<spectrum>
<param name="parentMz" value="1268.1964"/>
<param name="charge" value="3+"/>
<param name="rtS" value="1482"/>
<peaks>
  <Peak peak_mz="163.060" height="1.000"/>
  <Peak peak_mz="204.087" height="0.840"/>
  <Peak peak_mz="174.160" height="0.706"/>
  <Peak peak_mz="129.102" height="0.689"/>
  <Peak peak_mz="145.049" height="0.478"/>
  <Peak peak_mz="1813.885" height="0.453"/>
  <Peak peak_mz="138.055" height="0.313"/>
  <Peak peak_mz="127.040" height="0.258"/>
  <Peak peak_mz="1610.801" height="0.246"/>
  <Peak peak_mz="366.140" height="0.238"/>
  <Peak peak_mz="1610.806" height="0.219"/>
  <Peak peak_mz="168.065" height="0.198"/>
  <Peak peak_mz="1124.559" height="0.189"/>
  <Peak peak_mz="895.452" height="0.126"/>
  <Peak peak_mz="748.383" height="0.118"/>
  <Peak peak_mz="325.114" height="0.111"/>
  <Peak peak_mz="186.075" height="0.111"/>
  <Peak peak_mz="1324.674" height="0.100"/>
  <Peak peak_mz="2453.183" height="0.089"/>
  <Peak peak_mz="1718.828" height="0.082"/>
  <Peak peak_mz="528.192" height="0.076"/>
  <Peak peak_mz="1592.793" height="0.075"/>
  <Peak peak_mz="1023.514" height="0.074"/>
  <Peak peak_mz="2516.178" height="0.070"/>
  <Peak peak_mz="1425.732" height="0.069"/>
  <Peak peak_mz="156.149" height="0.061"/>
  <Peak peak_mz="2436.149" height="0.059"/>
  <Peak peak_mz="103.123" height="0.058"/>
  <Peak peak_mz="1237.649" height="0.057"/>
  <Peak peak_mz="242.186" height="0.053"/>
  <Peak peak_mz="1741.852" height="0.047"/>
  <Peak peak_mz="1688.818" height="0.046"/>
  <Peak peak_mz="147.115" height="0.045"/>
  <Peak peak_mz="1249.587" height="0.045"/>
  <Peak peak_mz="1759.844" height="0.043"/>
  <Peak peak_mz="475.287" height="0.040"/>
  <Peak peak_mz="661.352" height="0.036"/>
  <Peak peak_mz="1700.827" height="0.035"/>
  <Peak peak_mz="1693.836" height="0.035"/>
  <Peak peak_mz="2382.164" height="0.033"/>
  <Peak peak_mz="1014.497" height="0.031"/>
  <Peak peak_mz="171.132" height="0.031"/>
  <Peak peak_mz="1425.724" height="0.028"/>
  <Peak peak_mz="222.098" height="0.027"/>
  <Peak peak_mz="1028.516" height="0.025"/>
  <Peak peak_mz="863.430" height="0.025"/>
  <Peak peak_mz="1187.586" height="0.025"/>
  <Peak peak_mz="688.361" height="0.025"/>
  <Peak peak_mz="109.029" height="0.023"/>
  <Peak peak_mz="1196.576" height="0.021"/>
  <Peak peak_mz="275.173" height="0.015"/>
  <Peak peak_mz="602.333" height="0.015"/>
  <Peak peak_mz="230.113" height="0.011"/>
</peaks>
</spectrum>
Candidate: N[Glycan:HexNAc6Hex6]ATSLTQFSADSLQK picked at isotope +1
Match confidence: high
Modified residues: an N-glycan of composition HexNAc6Hex6 on N1 | Bonds covered: 11 of 14 | Observed mass: 3801.567 Da (M+1 peak) | Order taken from the database: N1-A2, A10-D11, S12-L13
Identified fragments: {"129.10": "y1-H2O", "138.06": "HexNAc fragment oxonium", "147.12": "y1", "168.07": "HexNAc-2H2O oxonium", "186.08": "HexNAc-H2O oxonium", "204.09": "HexNAc oxonium", "230.11": "int. TQ", "275.17": "y2", "366.14": "HexHexNAc oxonium", "475.29": "y4", "528.19": "Hex2HexNAc oxonium", "661.35": "y6", "748.38": "y7", "863.43": "b8", "895.45": "y8", "1023.51": "y9", "1124.56": "y10", "1237.65": "y11", "1324.67": "y12", "1425.72": "y13", "1610.80": "Y0", "1813.89": "Y1"}

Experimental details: Protein digestion was performed with trypsin.